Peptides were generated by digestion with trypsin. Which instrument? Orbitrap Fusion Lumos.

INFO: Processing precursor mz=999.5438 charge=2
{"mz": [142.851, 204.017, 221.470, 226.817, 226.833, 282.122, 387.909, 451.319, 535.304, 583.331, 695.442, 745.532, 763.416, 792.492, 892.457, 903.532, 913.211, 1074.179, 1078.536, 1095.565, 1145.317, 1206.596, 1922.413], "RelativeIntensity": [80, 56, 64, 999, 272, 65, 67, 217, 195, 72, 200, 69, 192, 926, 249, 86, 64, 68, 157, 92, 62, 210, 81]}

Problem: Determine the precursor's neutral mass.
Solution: 1997.073 Da, found by subtracting 1.00728 from the m/z and multiplying the difference by 2.

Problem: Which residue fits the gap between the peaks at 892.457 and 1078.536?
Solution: The gap amounts to 186.079; the matching residue is tryptophan (W) at residue mass 186.079.

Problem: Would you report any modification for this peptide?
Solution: Yes, modified as follows: a TMTpro tag on the N-terminus and a TMTpro tag on K11.

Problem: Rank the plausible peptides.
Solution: [TMTpro]-TEIDEWQPPFK[TMTpro] 99%

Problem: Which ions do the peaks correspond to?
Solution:
- y1, 451.319
- b2, 535.304
- y3, 695.442
- b4, 763.416
- y4, 792.492
- b5, 892.457
- y5-NH3, 903.532
- b6, 1078.536
- b7, 1206.596

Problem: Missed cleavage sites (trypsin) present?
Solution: None.

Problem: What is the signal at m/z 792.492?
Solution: The peak at m/z 792.492 belongs to y4, i.e. the last 4 residues (PPFK), charge 1+.

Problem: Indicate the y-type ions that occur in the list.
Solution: y1, y3 and y4.

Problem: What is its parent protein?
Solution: Cell division inhibitor SULA (sulA, Q6ML18), residues 370 to 380.